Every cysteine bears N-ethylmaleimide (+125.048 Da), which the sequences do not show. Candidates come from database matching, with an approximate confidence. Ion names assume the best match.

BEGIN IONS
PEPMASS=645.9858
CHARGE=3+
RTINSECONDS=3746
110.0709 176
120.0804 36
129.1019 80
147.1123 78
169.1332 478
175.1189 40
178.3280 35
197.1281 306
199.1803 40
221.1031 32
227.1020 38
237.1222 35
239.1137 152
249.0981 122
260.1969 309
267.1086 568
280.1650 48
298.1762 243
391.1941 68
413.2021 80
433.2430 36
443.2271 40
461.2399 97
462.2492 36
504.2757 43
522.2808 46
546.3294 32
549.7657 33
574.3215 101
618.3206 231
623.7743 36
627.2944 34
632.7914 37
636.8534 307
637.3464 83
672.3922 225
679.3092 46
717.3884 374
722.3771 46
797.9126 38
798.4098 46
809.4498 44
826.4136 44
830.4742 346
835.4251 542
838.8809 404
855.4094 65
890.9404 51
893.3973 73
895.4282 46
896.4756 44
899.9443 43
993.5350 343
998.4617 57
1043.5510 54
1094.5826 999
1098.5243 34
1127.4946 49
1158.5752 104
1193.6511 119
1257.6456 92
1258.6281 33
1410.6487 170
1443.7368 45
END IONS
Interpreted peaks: [(147.11, "y1"), (260.20, "y2"), (462.25, "y4"), (672.39, "y6"), (809.45, "y7"), (896.48, "y8"), (1043.55, "y9"), (522.28, "y9++"), (1158.58, "y10"), (1257.65, "y11"), (1443.74, "y13"), (722.38, "y13++"), (835.43, "y15++"), (899.94, "y16++"), (267.11, "b2"), (679.31, "b6"), (893.40, "b8"), (1127.49, "b10"), (632.79, "b11++"), (838.88, "b15++"), (895.43, "b16++"), (129.10, "y1-H2O"), (826.41, "y15-H2O++"), (890.94, "y16-H2O++"), (249.10, "b2-H2O"), (623.77, "b11-H2O++"), (239.11, "a2"), (227.10, "internal EP"), (280.17, "internal PLS-H2O"), (298.18, "internal PLS"), (413.20, "internal PESV"), (461.24, "internal VVDF"), (627.29, "internal PESVVD"), (110.07, "immonium H"), (120.08, "immonium F")]
Rank 1: HEPESVVDFSHPLSDLK - 99%
PTMs: none | Molecular formula: C86H130N22O29 | Calculated mass: 1934.9374 Da | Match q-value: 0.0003 | Precursor neutral mass: 1934.936 Da | Residues the ladder does not order: P3-E4, S5-V6, P12-L13, S14-D15

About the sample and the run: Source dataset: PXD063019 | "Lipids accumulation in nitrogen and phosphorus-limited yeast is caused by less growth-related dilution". Species in the dataset: Yarrowia lipolytica and Rhodotorula toruloides. Sample conditions: strain: IFO0880; material: cells; method: label-free data-dependent acquisition, Orbitrap Fusion Lumos. Proteins were digested with trypsin. Fragmentation was done with HCD.